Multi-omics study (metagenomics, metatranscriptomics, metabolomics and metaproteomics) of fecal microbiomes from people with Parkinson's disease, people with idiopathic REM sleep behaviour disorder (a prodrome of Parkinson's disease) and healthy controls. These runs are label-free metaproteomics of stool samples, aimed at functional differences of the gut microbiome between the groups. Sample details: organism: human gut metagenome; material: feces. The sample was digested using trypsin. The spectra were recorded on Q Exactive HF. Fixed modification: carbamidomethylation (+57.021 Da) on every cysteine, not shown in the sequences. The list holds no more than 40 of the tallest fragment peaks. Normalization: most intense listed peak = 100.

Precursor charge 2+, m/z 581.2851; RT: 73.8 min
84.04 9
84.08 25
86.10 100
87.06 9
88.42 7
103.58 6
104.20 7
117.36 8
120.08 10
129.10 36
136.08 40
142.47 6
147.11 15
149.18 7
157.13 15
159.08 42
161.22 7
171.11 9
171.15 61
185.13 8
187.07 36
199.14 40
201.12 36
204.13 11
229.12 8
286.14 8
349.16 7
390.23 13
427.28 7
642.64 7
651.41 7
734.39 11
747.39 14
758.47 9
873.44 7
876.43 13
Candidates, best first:
* DAVEDLESVGK (confidence 0.95)
Modifications: none
Theoretical neutral mass: 1160.5561 Da
Precursor mass error: -0.4 ppm
Intensity explained: 49%
Observed mass: 1160.556 Da
Assignments: 147.11 (y1); 204.13 (y2); 390.23 (y4); 747.39 (y7); 876.43 (y8); 187.07 (b2); 286.14 (b3); 129.10 (y1-H2O); 159.08 (a2); 84.04 (imm(E-H2O)); 84.08 (imm(K-NH3)); 86.10 (imm(L/I))